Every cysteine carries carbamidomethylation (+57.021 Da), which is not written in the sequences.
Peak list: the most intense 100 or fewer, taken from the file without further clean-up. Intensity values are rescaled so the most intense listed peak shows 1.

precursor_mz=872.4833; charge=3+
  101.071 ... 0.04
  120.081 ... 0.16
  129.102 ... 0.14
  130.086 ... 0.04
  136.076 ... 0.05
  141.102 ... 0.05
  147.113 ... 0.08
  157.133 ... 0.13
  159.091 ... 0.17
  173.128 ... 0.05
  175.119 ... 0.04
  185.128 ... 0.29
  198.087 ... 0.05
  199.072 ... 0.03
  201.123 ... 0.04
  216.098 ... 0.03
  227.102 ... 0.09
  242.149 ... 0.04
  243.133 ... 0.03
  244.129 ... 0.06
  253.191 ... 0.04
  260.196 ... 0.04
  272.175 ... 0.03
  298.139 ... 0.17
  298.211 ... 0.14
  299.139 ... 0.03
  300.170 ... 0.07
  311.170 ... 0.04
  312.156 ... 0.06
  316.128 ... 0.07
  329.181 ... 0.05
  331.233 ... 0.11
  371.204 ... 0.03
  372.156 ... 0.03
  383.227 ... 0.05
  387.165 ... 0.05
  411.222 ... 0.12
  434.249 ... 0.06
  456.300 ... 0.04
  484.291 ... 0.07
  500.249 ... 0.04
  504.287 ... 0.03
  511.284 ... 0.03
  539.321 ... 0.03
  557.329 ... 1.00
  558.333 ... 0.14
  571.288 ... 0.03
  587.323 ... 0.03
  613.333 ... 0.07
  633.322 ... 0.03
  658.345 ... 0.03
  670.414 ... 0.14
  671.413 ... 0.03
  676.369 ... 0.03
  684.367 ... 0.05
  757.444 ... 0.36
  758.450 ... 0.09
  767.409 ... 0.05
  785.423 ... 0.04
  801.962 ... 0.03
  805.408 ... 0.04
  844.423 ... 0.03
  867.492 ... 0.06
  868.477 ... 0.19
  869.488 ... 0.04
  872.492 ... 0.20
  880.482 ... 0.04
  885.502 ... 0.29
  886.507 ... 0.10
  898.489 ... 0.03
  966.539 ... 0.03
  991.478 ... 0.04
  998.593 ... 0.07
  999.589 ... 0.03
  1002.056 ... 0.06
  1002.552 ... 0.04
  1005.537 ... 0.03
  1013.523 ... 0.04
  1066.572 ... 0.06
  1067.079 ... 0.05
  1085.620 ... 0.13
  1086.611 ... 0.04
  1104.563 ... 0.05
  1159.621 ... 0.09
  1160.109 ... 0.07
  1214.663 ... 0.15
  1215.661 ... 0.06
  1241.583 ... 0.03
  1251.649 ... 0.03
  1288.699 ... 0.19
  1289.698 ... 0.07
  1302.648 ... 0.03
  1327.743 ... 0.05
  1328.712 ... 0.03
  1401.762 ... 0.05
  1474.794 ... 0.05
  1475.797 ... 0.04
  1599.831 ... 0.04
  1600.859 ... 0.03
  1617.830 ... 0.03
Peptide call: LAIWEATLDKFIESIQSIPEALK (prob. 0.99)
Mods: none
Molecular formula: C122H195N27O36
Monoisotopic mass: 2614.4258 Da
Precursor error: +0.9 ppm
Backbone bonds with an ion: 20 of 22
Peak labels:
- 147.11: y1 +K
- 260.20: y2 +L
- 331.23: y3 +A
- 557.33: y5 +PE
- 670.41: y6 +I
- 757.44: y7 +S
- 885.50: y8 +Q
- 998.59: y9 +I
- 1085.62: y10 +S
- 1214.66: y11 +E
- 1327.74: y12 +I
- 1474.79: y13 +F
- 801.96: y14^2 +K
- 966.54: y17^2 +TLD
- 1002.06: y18^2 +A
- 1066.57: y19^2 +E
- 1159.62: y20^2 +W
- 185.13: b2 +LA
- 298.21: b3 +I
- 484.29: b4 +W
- 613.33: b5 +E
- 684.37: b6 +A
- 785.42: b7 +T
- 898.49: b8 +L
- 1013.52: b9 +D
- 1288.70: b11 +KF
- 1401.76: b12 +I
- 1617.83: b14 +ES
- 129.10: y1-H2O
- 130.09: y1-NH3
- 539.32: y5-H2O
- 867.49: y8-H2O
- 868.48: y8-NH3
- 434.25: y8-H2O^2
- 767.41: b7-H2O
- 880.48: b8-H2O
- 1599.83: b14-H2O
- 157.13: a2
- 173.13: internal SI-CO
- 198.09: internal QS-H2O
- 201.12: internal SI
- 216.10: internal QS
- 227.10: internal PE
- 242.15: internal IQ
- 243.13: internal IE
- 244.13: internal DK
- 272.18: internal IW-CO
- 298.14: internal PEA
- 300.17: internal IW
- 311.17: internal SIQ-H2O
- 316.13: internal WE
- 329.18: internal SIQ
- 387.17: internal WEA
- 411.22: internal IPEA
- 500.25: internal AIWE
- 101.07: Imm-Q
- 120.08: Imm-F
- 159.09: Imm-W
- 558.33: y5 13C
- 671.41: y6 13C
- 758.45: y7 13C
- 886.51: y8 13C
- 999.59: y9 13C
- 1002.55: y18^2 13C
- 1067.08: y19^2 13C
- 1215.66: y11 13C
- 1289.70: b11 13C
- 1475.80: y13 13C

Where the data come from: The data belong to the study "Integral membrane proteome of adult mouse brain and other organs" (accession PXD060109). Species: Mus musculus. Conditions of this sample: genotype: wild type; material: forebrain; extract: integral membrane fraction (carbonate-extracted); time: adult. Protease for the digest: trypsin.